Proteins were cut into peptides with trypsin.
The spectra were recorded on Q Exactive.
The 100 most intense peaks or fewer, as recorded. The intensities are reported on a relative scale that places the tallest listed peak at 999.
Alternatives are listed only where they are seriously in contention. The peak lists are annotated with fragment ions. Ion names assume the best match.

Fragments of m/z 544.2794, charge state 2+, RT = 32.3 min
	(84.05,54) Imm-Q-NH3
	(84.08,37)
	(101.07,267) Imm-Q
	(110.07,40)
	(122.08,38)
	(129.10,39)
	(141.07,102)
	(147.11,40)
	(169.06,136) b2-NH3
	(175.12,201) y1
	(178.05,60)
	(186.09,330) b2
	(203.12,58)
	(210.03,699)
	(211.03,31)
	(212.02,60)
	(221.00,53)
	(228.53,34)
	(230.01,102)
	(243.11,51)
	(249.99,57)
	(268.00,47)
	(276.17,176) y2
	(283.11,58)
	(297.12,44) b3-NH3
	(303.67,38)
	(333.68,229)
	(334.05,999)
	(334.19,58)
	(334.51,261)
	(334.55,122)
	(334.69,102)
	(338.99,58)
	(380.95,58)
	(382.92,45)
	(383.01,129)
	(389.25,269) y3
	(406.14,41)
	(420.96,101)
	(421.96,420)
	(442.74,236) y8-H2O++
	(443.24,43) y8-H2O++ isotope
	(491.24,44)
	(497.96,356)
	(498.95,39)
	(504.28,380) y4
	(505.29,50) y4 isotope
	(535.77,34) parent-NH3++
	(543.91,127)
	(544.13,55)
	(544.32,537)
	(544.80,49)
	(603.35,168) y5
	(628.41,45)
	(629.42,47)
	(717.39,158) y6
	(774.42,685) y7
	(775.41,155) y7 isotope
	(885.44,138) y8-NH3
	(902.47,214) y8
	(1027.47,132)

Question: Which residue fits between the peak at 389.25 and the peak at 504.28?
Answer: The distance between the peaks is 115.03, which fits the residue mass of aspartate (D), 115.03.

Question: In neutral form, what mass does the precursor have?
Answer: Mass (neutral) 1086.544 Da, computed as (m/z − 1.00728) × 2.

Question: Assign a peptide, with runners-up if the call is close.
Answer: ANQGNVDITR (99%)

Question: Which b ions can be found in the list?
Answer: b2.

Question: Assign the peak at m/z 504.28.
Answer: m/z 504.28 corresponds to y4, i.e. the last 4 residues (DITR), charge 1+.